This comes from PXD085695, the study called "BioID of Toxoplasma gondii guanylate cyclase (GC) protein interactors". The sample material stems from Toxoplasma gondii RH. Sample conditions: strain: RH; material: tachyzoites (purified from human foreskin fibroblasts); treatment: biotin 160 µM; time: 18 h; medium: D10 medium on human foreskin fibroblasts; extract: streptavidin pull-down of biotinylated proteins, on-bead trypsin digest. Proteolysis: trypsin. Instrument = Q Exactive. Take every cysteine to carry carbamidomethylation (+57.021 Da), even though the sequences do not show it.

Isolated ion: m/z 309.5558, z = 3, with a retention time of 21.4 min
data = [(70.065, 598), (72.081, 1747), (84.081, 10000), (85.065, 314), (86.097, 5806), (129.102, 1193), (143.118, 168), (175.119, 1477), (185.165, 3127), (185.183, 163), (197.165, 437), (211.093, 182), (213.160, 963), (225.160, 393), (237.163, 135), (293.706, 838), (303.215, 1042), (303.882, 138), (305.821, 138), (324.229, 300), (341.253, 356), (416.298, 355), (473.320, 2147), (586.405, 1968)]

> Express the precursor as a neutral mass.
The neutral mass is 925.646 Da, from (m/z − 1.00728) × 3.

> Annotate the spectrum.
175.119: y1 +R
303.215: y2 +K
416.298: y3 +L
473.320: y4 +G
237.163: y4^2
586.405: y5 +L
293.706: y5^2
341.253: b3 +KLV
225.160: b2-NH3
324.229: b3-NH3
303.882: p-NH3^3
185.165: internal-LV-CO
213.160: internal-LV
72.081: imm. V
84.081: imm. K-NH3
86.097: imm. L/I

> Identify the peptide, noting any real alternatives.
KLVLGLKR (prob. 99%)